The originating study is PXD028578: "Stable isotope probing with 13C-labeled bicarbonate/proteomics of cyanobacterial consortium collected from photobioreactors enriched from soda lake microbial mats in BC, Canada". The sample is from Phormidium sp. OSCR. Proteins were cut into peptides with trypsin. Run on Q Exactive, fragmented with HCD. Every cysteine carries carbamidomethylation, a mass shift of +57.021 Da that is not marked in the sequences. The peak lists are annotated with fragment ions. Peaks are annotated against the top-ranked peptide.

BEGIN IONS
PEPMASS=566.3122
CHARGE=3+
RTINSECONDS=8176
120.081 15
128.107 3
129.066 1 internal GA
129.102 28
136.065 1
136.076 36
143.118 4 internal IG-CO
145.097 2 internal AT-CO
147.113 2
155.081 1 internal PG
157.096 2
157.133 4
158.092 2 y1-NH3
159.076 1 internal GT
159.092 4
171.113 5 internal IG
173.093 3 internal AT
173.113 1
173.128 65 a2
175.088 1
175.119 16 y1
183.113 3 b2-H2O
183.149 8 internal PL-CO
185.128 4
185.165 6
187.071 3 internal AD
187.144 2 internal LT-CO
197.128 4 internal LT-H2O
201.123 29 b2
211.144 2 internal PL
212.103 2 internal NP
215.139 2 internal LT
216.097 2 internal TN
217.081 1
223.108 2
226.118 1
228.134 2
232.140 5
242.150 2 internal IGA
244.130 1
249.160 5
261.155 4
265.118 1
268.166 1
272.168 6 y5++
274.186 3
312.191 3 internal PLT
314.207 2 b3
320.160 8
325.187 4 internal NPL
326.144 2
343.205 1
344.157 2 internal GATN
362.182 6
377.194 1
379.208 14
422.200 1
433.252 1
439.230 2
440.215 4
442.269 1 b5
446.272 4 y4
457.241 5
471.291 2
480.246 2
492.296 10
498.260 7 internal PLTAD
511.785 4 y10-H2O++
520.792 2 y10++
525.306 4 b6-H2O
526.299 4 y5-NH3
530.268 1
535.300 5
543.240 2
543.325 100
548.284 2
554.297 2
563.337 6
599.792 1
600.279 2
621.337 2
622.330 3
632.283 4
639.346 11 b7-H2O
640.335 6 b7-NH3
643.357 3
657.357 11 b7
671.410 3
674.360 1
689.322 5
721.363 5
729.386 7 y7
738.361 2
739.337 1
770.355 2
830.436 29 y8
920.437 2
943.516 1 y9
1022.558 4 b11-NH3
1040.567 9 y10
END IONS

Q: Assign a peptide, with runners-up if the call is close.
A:
- TVIGATNPLTADPGTIR [0.99]

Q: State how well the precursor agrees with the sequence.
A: Calculated m/z 566.3125 implies an error of -0.5 ppm.

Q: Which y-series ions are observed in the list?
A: y1, y4, y5, y7, y8, y9 and y10.